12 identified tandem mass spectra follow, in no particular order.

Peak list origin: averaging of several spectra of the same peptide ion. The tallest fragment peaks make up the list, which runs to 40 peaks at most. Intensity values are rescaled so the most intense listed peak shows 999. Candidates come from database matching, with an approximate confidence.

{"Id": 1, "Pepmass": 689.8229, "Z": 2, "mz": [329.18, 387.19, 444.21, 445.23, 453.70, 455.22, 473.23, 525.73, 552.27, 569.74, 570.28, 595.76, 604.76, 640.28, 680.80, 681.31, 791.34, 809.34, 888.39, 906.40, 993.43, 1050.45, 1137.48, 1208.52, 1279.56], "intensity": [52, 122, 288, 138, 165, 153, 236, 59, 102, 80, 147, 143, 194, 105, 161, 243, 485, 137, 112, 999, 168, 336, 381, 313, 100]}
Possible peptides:
1. VAASGSPW(+15.99)YGPDR: confident, 99%
Annotation:
329.18	b4
387.19	y3
444.21	y4
445.23	a6
453.70	y7(2+)
455.22	b6-H2O
473.23	b6
525.73	y9(2+)
552.27	b7-H2O
570.28	b7
595.76	y11-H2O(2+)
604.76	y11(2+)
640.28	y12(2+)
680.80	prec-H2O(2+)
681.31	prec-H2O(2+) 13C
791.34	y6-H2O
809.34	y6
888.39	y7-H2O
906.40	y7
993.43	y8
1050.45	y9
1137.48	y10
1208.52	y11
1279.56	y12

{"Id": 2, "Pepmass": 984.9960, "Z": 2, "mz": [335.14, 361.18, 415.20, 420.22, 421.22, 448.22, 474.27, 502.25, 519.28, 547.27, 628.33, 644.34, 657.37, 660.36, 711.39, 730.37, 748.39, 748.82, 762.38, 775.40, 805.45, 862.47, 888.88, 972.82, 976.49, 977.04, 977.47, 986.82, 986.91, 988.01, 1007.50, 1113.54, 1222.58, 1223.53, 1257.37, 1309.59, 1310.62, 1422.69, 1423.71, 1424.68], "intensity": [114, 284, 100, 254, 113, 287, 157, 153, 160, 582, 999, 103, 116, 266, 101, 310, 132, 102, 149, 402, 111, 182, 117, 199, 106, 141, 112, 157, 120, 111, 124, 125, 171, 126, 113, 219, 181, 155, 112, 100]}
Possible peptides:
1. YGNIVLSGGTTMFPGIADR: confident, 99%
Annotation:
335.14	b3
361.18	y3
420.22	a4
448.22	b4
474.27	y4
519.28	a5
547.27	b5
628.33	y6
660.36	b6
730.37	b7-NH3
775.40	y7
976.49	prec-NH3(2+)
1007.50	y9
1222.58	y12
1309.59	y13
1422.69	y14
1423.71	y14 13C

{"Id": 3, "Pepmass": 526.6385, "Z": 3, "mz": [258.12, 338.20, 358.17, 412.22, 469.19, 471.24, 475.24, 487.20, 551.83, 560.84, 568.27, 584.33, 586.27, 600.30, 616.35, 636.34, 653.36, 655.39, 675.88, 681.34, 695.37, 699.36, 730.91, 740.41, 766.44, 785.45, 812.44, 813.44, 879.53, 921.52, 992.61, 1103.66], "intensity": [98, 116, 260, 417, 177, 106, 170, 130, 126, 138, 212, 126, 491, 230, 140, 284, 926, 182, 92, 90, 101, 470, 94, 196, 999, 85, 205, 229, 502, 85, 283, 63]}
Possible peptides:
1. VETQQLLLQIAGHK: probable, 90%
Annotation:
358.17	int(TQQ)
412.22	y4
471.24	int(TQQL)
487.20	int(ETQQ)
560.84	y10(2+)
586.27	b5
616.35	y11-NH3(2+)
636.34	y6-NH3
653.36	y6
681.34	b6-H2O
699.36	b6
766.44	y7
812.44	b7
879.53	y8
992.61	y9

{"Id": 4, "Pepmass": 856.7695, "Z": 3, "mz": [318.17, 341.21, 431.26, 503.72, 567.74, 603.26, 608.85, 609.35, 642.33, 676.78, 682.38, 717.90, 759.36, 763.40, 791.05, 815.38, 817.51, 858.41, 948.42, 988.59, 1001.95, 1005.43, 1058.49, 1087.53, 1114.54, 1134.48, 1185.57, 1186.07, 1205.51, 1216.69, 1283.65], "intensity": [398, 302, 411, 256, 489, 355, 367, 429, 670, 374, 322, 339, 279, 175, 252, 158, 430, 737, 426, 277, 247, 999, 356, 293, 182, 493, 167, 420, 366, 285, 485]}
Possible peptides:
1. VVAAILHLGNVEFAEGDDGDSSKPK: probable, 90%
Annotation:
341.21	b4
567.74	y11(2+)
603.26	y12(2+)
608.85	b12(2+)
609.35	b12(2+) 13C
676.78	y13(2+)
682.38	b13(2+)
717.90	b14(2+)
815.38	y8-H2O
817.51	b8
948.42	y9
988.59	b10
1005.43	y10
1114.54	y21(2+)
1134.48	y11
1185.57	y23(2+)
1186.07	y23(2+) 13C
1205.51	y12
1216.69	b12

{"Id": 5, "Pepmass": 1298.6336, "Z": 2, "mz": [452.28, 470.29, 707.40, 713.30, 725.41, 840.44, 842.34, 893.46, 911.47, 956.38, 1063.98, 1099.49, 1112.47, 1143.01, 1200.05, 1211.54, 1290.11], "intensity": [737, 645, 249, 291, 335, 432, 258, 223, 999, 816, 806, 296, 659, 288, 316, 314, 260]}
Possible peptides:
1. VVISAPSADAPMFVVGVNENSYDSK: probable, 90%
Annotation:
452.28	b5-H2O
470.29	b5
707.40	b8-H2O
713.30	y6
725.41	b8
840.44	b9
842.34	y7
893.46	b10-H2O
911.47	b10
956.38	y8
1063.98	y20(2+)
1099.49	y21(2+)
1112.47	y10
1143.01	y22(2+)
1211.54	y11
1290.11	prec-NH3(2+)

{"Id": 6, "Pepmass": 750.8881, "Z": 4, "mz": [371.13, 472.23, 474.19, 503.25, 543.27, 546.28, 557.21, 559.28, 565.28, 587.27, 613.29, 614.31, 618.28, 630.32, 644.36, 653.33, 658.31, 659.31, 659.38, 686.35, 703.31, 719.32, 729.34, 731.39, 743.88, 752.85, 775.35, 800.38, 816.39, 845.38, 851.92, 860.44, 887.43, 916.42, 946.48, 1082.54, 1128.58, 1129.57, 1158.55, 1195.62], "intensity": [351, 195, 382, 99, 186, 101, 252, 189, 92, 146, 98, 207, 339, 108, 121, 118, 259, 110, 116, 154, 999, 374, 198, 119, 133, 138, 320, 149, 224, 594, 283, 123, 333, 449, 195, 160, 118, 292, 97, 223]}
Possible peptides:
1. VVGIDLGTTNSAVAAMEGGKPTIVTN(+0.98)AEGAR: probable, 90%
Annotation:
503.25	y5
565.28	y11(2+)
618.28	y6
686.35	y14(2+)
719.32	y7
800.38	y8-H2O
816.39	y16(2+)
851.92	y17(2+)
887.43	y18(2+)
1128.58	b12
1129.57	y11

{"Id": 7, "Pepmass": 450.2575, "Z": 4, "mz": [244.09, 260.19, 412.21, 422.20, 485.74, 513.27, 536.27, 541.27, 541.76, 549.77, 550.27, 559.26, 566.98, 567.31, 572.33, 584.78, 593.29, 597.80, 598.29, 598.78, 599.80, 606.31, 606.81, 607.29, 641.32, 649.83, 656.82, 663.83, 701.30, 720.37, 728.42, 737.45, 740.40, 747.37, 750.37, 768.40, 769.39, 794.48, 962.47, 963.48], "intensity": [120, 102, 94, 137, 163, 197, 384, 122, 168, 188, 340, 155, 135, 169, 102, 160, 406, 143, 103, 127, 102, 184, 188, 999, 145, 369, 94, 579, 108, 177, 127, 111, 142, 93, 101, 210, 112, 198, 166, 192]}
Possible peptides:
1. VDQLRPGTHGHNLILK: probable, 90%
Annotation:
260.19	y2
566.98	y15(3+)
567.31	y15(3+) 13C
599.80	b11(2+)
656.82	b12(2+)
728.42	y13(2+)
737.45	y6
794.48	y7

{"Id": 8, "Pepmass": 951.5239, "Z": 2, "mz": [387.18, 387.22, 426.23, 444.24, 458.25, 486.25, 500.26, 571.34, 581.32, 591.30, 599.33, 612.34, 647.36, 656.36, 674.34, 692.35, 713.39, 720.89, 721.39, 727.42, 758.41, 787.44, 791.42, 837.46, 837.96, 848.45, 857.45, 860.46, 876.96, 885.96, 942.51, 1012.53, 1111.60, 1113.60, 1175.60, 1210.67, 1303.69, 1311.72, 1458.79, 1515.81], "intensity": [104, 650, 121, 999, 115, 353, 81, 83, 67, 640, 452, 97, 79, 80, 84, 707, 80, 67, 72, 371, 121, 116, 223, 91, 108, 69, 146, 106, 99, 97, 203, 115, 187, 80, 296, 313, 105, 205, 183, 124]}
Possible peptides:
1. VETGVIKPGMVVTFGPTGL: confident, 99%
Annotation:
387.18	b4
387.22	y4
426.23	y5-H2O
444.24	y5
458.25	a5
486.25	b5
571.34	a6
581.32	b6-H2O
591.30	y6
599.33	b6
647.36	b13-H2O(2+)
656.36	b13(2+)
674.34	y7-H2O
692.35	y7
720.89	b14-H2O(2+)
721.39	b14-NH3(2+)
727.42	b7
758.41	b15(2+)
791.42	y8
837.46	y17(2+)
837.96	y17(2+) 13C
848.45	b17-H2O(2+)
857.45	b17(2+)
876.96	b18-H2O(2+)
885.96	b18(2+)
942.51	prec-H2O(2+)
1012.53	b10
1111.60	b11
1175.60	y12
1210.67	b12
1303.69	y13
1311.72	b13
1458.79	b14
1515.81	b15

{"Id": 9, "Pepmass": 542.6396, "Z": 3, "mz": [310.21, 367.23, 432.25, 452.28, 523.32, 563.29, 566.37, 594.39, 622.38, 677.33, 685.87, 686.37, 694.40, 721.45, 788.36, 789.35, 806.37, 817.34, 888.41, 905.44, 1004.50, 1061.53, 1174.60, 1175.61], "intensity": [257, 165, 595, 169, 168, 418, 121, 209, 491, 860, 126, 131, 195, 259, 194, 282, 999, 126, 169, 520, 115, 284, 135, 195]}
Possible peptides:
1. VGVPVLGVVENMSGLR: confident, 99%
Annotation:
310.21	int(PVL)
367.23	int(PVLG)
432.25	y4
452.28	b5
563.29	y5
594.39	a7
622.38	b7
677.33	y6
685.87	y13(2+)
686.37	y13(2+) 13C
721.45	b8
788.36	y7-H2O
789.35	y7-NH3
806.37	y7
888.41	y8-NH3
905.44	y8
1004.50	y9
1061.53	y10
1174.60	y11
1175.61	y11 13C

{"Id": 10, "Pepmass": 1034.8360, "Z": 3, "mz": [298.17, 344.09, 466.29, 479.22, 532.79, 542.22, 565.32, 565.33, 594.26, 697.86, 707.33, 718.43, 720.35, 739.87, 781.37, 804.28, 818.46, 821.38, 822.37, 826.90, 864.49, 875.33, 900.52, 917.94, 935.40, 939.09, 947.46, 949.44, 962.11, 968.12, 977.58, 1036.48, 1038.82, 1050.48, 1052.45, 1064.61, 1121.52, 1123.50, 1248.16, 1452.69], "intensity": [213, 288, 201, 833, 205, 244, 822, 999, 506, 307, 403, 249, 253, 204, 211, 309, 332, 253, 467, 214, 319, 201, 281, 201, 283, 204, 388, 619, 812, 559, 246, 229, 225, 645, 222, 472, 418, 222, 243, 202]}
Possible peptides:
1. TVPPAVPGVVFLSGGQ(+0.98)SEEEATQNLDAM(+15.99)NK: probable, 90%
Annotation:
298.17	b3
479.22	y4
565.33	b6
594.26	y5
707.33	y6
818.46	b9
821.38	y7
949.44	y8
968.12	y28(3+)
1050.48	y9
1064.61	b11
1121.52	y10

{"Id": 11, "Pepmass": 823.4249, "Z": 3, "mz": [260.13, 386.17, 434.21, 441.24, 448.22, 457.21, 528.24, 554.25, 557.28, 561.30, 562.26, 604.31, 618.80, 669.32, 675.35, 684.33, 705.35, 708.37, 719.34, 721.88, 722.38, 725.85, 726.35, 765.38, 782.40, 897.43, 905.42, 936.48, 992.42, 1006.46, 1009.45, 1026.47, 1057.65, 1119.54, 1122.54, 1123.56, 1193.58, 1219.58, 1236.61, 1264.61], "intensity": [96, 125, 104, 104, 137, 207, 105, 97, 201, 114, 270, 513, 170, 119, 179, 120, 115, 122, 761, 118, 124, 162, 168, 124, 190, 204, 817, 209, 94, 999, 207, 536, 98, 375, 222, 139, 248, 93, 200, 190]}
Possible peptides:
1. VNVQNNLDEPLLITWDGIQMR: confident, 99%
Annotation:
434.21	y3
441.24	b4
604.31	y5
669.32	b6
719.34	y6
721.88	y12(2+)
722.38	y12(2+) 13C
765.38	b7-NH3
782.40	b7
897.43	b8
905.42	y7
1006.46	y8
1026.47	b9
1119.54	y9
1219.58	b11-NH3
1236.61	b11

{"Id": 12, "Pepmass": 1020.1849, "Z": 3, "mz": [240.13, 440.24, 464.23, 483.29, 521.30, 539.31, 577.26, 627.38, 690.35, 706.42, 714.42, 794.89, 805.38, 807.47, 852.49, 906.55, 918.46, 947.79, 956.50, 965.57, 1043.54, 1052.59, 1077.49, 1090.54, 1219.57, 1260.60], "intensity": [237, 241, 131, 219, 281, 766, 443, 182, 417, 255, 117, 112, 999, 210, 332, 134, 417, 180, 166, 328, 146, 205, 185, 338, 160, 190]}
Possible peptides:
1. TVPAAVPAVVFLSGGQSEEEATLN(+0.98)LNAMNK: probable, 90%
Annotation:
240.13	int(PAA)
440.24	b5
521.30	b6-H2O
539.31	b6
577.26	y5
627.38	int(PAVVFL)
690.35	y6
805.38	y7
918.46	y8
1052.59	b11
1077.49	y20(2+)
1090.54	y10
1219.57	y11
1260.60	y24(2+)

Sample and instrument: The biological source of the sample is Zea mays. Fragmentation type: CID.